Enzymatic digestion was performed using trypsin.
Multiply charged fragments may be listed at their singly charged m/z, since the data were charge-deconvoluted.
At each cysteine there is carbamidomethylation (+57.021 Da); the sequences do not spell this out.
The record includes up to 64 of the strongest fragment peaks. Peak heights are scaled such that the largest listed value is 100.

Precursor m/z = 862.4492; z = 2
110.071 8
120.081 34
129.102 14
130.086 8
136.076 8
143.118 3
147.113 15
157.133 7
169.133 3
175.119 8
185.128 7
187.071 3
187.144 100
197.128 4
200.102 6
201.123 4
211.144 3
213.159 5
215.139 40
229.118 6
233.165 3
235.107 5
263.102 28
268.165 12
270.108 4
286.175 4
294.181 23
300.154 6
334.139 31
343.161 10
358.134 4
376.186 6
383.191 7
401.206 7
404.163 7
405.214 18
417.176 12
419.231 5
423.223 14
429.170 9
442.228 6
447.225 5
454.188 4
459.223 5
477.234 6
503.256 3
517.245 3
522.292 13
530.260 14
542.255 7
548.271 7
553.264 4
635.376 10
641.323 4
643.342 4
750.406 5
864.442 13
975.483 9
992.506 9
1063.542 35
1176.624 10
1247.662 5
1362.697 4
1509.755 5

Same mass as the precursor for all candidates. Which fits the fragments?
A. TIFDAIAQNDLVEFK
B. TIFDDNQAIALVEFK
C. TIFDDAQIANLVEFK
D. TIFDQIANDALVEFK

It's A: TIFDAIAQNDLVEFK.

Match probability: 99%
Fragment assignments:
mz,ion
120.081,Imm-F
129.102,y1-18
130.086,y1-17
147.113,y1
157.133,internal AI-28
185.128,internal AI
187.071,internal DA
187.144,a2
197.128,b2-18
200.102,internal AQ
201.123,internal DL-28
213.159,internal LV
215.139,b2
229.118,internal DL
235.107,internal FD-28
263.102,internal FD
294.181,y2
300.154,internal DAI
334.139,internal FDA
343.161,internal NDL
358.134,internal QND
376.186,internal IFD
405.214,y3-18
423.223,y3
429.170,internal AQND
442.228,internal NDLV
447.225,internal IFDA
459.223,b4-18
477.234,b4
522.292,y4
530.260,b5-18
548.271,b5
635.376,y5
643.342,b6-18
750.406,y6
864.442,y7
975.483,y8-17
992.506,y8
1063.542,y9
1176.624,y10
1247.662,y11
1362.697,y12
1509.755,y13